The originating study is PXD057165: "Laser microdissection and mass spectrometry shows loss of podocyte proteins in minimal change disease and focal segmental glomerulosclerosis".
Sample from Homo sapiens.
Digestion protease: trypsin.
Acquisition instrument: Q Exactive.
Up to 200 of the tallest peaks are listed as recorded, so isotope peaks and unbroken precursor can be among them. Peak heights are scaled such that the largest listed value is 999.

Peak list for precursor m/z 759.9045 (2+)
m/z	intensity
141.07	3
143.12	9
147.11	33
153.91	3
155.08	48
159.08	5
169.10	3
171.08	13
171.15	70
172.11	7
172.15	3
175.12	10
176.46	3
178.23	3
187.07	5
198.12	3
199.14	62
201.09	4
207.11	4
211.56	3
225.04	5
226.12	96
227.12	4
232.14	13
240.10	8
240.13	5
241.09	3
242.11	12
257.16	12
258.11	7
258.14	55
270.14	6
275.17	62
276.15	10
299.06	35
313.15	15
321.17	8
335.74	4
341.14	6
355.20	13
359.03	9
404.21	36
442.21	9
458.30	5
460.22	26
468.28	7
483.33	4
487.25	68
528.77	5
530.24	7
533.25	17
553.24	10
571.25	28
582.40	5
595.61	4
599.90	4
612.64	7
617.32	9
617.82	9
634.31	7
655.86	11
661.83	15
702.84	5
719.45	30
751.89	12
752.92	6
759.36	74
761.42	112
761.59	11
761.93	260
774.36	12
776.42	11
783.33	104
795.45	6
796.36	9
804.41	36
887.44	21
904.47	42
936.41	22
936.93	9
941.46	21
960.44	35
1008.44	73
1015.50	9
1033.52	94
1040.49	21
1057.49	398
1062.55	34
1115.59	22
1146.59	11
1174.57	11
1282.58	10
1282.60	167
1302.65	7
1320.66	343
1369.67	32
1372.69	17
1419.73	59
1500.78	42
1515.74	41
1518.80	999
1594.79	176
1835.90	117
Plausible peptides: {"VVSSIEQK(+14.02)TEGAEK": "85%"}
PTMs: methylation on K8
Chemical formula: C64H111N17O25
Intensity explained: 44%
Protein: 14-3-3 protein zeta/delta (YWHAZ, P63104)
Protein's organism: Homo sapiens
Observed mass: 1517.794 Da
Residues whose order the peaks leave open: G11-A12
Fragment annotation: y1 (147.11) | y2 (276.15) | y4 (404.21) | y5 (533.25) | y6 (634.31) | y7 (776.42) | y8 (904.47) | y9 (1033.52) | y10 (1146.59) | y11++ (617.32) | y12 (1320.66) | y13 (1419.73) | b2 (199.14) | b10 (1115.59) | b13 (1372.69) | y2-H2O (258.14) | y8-NH3 (887.44) | y9-H2O (1015.50) | y12-H2O (1302.65) | b4-H2O (355.20) | b5-H2O (468.28) | a2 (171.15) | prec (1518.80) | EGA-H2O internal (240.10) | EGA internal (258.11) | a2 13C (172.15)